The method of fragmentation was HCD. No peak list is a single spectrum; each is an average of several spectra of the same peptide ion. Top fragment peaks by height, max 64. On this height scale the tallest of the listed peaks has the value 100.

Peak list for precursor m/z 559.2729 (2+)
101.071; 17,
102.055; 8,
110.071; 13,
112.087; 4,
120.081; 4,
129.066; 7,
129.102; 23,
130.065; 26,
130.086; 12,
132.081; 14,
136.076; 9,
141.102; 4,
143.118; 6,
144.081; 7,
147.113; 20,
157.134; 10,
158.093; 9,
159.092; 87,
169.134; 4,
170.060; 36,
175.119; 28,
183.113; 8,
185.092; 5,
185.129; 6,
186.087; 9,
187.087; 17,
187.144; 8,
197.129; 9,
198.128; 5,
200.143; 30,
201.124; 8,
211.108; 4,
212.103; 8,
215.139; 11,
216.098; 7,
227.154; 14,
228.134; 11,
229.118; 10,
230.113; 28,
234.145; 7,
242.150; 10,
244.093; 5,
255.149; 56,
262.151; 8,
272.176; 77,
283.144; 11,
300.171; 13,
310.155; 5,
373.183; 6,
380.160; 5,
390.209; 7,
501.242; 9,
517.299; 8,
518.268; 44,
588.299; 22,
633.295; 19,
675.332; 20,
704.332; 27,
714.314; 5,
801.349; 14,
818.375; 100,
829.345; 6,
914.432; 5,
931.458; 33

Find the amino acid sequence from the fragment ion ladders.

The precursor, m/z 559.2729 with charge state 2+, has neutral mass 1116.531 Da.

Series: y; read from: C-terminus; start: water plus a proton (19.018):
y1 175.119: +156.101 = R
y2 262.151: +87.032 = S
y3 390.209: +128.058 = Q
y4 518.268: +128.059 = Q
y5 633.295: +115.027 = D
y6 704.332: +71.037 = A
y7 818.375: +114.043 = N
y8 931.458: +113.083 = L/I
From: last y ion; to: whole peptide (MH+); difference: 186.08 = W

It matches WLNADQQSR, which is 1116.531 Da by calculation. The ladders do not distinguish L from I.

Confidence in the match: near certain
Peak labels: y7 818.375 | immonium W 159.092 | a2 272.176 | y4 518.268 | y8 931.458 | int(LN-CO) 200.143 | y1 175.119 | y6 704.332 | y5 633.295 | immonium Q 101.071 | y7-NH3 801.349 | b2 300.171 | int(LN) 228.134 | y1-NH3 158.093 | int(NA) 186.087 | y4-NH3 501.242 | y2 262.151 | y3 390.209 | int(QS) 216.098 | y3-NH3 373.183 | int(DQ) 244.093 | y8-NH3 914.432 | immonium R-NH3 112.087